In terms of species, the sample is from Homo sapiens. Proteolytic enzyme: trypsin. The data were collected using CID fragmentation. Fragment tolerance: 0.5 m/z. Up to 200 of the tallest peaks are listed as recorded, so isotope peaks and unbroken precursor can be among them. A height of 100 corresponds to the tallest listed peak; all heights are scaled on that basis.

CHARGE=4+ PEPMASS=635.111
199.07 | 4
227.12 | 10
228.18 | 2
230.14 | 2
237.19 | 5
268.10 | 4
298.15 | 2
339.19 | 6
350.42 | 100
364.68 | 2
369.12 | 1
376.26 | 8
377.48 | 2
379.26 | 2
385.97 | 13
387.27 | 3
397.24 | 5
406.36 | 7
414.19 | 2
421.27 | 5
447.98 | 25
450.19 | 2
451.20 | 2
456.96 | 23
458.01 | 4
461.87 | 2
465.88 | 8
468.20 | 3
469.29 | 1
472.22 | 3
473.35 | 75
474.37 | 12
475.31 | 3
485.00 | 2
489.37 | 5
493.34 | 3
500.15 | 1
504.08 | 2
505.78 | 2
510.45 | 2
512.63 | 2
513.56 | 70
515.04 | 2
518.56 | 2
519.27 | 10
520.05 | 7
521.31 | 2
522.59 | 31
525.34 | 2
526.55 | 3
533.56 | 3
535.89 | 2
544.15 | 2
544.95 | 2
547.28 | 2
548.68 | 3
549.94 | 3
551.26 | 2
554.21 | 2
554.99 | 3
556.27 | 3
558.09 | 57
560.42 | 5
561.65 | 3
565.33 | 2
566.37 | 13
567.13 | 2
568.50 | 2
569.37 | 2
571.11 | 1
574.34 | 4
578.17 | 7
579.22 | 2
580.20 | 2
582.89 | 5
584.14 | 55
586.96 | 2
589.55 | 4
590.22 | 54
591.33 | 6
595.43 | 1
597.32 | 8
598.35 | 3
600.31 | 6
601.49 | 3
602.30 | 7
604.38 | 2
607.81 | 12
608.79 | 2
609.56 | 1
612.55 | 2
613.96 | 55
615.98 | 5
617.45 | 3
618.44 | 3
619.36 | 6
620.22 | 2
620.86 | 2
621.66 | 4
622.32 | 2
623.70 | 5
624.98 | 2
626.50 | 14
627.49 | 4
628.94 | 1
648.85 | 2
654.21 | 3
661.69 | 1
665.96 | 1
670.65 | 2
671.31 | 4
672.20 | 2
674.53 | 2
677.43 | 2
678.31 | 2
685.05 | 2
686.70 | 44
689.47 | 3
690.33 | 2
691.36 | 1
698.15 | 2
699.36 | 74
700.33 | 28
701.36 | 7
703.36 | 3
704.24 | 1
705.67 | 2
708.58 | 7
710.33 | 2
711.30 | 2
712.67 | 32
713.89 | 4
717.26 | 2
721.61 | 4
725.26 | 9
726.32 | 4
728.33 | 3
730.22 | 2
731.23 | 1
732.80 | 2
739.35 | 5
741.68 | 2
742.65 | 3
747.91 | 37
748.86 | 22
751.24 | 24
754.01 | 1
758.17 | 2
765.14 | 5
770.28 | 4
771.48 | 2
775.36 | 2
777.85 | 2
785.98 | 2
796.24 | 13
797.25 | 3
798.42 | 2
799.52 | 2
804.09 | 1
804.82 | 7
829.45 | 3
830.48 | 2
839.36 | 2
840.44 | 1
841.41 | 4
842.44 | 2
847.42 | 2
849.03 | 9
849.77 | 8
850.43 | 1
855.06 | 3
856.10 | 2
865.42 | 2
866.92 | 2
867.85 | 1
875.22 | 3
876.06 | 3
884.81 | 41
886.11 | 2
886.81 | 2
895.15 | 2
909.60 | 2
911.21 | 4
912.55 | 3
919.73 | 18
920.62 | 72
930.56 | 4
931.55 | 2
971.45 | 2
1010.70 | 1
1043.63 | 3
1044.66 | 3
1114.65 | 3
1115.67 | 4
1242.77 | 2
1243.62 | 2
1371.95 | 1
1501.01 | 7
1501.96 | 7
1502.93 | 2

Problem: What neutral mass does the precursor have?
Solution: The neutral mass is 2536.415 Da, from (m/z − 1.00728) × 4.

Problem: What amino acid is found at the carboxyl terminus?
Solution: Lysine, written K.

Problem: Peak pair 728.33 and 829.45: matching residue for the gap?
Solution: The two peaks differ by 101.12; this matches threonine (T), residue mass 101.05.

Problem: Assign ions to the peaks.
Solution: 376.26 [y1], 473.35 [y2], 602.30 [y3], 699.36 [y4], 350.42 [y4^2], 385.97 [y5^2], 841.41 [y6], 519.27 [y8^2], 584.14 [y9^2], 712.67 [y11^2], 747.91 [y12^2], 414.19 [b2], 556.27 [b4], 728.33 [b6], 829.45 [b7], 930.56 [b8], 1043.63 [b9], 522.59 [b9^2], 1114.65 [b10], 558.09 [b10^2], 686.70 [b12^2], 751.24 [b13^2], 849.03 [b15^2], 884.81 [b16^2], 919.73 [b17^2], 796.24 [y13-NH3^2], 912.55 [b8-H2O], 474.37 [y2 13C], 700.33 [y4 13C], 842.44 [y6 13C], 931.55 [b8 13C], 1044.66 [b9 13C]

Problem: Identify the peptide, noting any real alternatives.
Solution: (tmt)-AIAAATTTLAQEEPVAAPEPK(tmt) [confident]

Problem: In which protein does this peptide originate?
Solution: Serine/arginine repetitive matrix protein 1 (SRRM1, Q8IYB3), residues 849 to 869.

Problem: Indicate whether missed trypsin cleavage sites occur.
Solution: There are none.